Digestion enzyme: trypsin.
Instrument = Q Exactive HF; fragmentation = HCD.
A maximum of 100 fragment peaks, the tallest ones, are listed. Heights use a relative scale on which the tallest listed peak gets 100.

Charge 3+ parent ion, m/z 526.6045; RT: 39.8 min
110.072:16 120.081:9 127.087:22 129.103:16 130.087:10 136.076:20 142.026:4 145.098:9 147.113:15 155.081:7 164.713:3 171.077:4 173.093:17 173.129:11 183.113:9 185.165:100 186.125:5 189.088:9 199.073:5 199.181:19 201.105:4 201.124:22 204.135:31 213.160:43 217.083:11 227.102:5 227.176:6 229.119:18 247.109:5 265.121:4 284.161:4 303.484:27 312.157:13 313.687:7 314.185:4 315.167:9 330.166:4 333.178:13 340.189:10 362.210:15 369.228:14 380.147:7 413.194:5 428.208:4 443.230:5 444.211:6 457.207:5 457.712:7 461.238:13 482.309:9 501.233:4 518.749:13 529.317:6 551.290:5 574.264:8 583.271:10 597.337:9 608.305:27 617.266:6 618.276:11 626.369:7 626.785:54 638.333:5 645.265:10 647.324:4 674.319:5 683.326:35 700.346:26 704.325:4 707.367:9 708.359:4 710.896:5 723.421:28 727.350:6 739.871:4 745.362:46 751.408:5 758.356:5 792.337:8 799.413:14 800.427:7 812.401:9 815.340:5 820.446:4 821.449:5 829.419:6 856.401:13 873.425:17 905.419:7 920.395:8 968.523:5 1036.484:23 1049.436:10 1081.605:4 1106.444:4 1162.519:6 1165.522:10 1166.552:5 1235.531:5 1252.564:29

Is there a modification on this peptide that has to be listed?
No modification to report.

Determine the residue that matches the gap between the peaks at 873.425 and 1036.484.
The distance between the peaks is 163.059, which fits the residue mass of tyrosine (Y), 163.063.

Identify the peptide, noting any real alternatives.
VLISEYQHFQEGK
Match confidence: 99%

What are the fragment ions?
110.072 → imm(H)
120.081 → imm(F)
129.103 → y1-H2O+
130.087 → y1-NH3+
136.076 → imm(Y)
147.113 → y1+
173.129 → IS-CO internal
183.113 → IS-H2O internal
185.165 → a2+
186.125 → y2-H2O+
189.088 → SE-CO internal
199.073 → SE-H2O internal
199.181 → LI-CO internal
201.124 → IS internal
204.135 → y2+
213.160 → b2+
217.083 → SE internal
227.176 → LI internal
312.157 → ISE-H2O internal
315.167 → y3-H2O+
330.166 → ISE internal
333.178 → y3+
380.147 → SEY internal
413.194 → QHF internal
428.208 → y7-H2O++
443.230 → y4-H2O+
444.211 → y4-NH3+
461.238 → y4+
518.749 → y8++
574.264 → y9-H2O++
583.271 → y9++
608.305 → y5+
618.276 → y10-NH3++
626.785 → y10++
674.319 → y11-H2O++
683.326 → y11++
727.350 → y6-H2O+
739.871 → y12++
745.362 → y6+
856.401 → y7-NH3+
873.425 → y7+
1036.484 → y8+
1165.522 → y9+
1235.531 → y10-NH3+
1252.564 → y10+

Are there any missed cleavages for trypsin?
None.